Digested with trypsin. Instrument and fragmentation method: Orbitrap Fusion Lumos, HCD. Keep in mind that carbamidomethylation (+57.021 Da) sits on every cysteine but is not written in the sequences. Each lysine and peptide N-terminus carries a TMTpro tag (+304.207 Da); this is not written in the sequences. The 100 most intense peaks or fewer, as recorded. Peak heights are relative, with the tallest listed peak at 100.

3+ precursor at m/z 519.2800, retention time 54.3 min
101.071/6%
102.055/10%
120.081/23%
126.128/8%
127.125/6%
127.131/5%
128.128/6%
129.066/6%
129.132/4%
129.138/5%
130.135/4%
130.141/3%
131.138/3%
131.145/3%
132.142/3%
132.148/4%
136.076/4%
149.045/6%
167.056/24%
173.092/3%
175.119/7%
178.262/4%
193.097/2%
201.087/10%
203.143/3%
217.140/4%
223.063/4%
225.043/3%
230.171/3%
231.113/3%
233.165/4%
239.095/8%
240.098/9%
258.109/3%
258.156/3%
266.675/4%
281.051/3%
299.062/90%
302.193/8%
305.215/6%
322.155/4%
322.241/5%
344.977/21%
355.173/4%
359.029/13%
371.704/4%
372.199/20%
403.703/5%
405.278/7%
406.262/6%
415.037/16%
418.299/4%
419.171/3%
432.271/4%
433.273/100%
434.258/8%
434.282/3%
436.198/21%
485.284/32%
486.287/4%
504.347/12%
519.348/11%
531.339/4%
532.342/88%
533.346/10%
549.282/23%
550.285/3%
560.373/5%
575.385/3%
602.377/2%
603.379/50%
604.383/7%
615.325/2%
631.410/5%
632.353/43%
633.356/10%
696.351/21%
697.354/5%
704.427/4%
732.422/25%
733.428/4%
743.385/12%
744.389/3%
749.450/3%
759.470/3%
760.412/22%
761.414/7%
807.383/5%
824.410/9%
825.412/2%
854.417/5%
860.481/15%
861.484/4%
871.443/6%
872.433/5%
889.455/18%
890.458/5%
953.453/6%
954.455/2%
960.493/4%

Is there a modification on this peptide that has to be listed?
Modified: yes (oxidation on M9).

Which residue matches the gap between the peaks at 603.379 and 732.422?
The interval measures 129.043 and matches glutamate (E), residue mass 129.043.

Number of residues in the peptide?
A total of 10 residues.

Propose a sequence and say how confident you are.
QVAEQFLNM(ox)R, 99%

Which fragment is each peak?
ion	m/z
imm(Q)	101.071
imm(E)	102.055
imm(F)	120.081
reporter	126.128
reporter	127.125
reporter	127.131
reporter	128.128
reporter	129.132
reporter	129.138
reporter	130.135
reporter	130.141
reporter	131.138
reporter	131.145
reporter	132.142
reporter	132.148
int(AE-CO)	173.092
y1	175.119
int(AE)	201.087
int(EQ-H2O)	240.098
int(EQ)	258.109
y2-CH4SO	258.156
tag ion	305.215
y2	322.155
y3-CH4SO	372.199
a1	405.278
y3-NH3	419.171
b1	433.273
y3	436.198
y4-CH4SO	485.284
y4-CH4SO isotope	486.287
a2	504.347
b2	532.342
b2 isotope	533.346
y4	549.282
y4 isotope	550.285
a3	575.385
b3	603.379
b3 isotope	604.383
y5-CH4SO	632.353
y5-CH4SO isotope	633.356
y5	696.351
y5 isotope	697.354
a4	704.427
b4	732.422
b4 isotope	733.428
y6-CH4SO	760.412
y6-CH4SO isotope	761.414
y6-NH3	807.383
y6	824.410
y6 isotope	825.412
b5	860.481
b5 isotope	861.484
y7-CH4SO	889.455
y7-CH4SO isotope	890.458
y7	953.453
y7 isotope	954.455
y8-CH4SO	960.493